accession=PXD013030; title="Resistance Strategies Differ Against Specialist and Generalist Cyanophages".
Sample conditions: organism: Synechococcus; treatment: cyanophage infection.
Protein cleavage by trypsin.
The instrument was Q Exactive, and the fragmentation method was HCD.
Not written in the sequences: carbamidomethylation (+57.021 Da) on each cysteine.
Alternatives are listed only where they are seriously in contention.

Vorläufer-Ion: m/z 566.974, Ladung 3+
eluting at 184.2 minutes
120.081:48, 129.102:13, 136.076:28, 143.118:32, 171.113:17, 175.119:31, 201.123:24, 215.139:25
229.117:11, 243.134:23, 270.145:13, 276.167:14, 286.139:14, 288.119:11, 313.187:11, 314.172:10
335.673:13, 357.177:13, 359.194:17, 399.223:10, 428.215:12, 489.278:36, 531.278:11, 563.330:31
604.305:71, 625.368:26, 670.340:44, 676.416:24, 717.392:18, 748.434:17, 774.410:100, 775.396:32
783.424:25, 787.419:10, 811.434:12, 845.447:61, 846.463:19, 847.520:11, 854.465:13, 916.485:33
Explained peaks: y1 175.119; y2 276.167; y4 489.278; y5 604.305; y6 717.392; y6^2 359.194; y7 774.410; y8 845.447; y9 916.485; b2 243.134; b3 314.172; b6 670.340; b6^2 335.673; b7 783.424; b8 854.465; a2 215.139; internal-GL-28 143.118; internal-GL 171.113; internal-VT 201.123; internal-LD 229.117; internal-EK[+27.9949] 286.139; internal-LAAG 313.187; internal-AEK[+27.9949] 357.177; internal-EK[+27.9949]L 399.223; internal-AAEK[+27.9949] 428.215
Best match: LEAAEK[+27.9949]LAAGLDNVTR (90%)
PTMs: formylation on K6
Molecular formula: C72H123N21O26
Theoretical neutral mass: 1697.8948 Da
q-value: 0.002
Observed mass: 1697.900 Da
Residues whose order the peaks leave open: L1-E2, A4-K6, N13-V14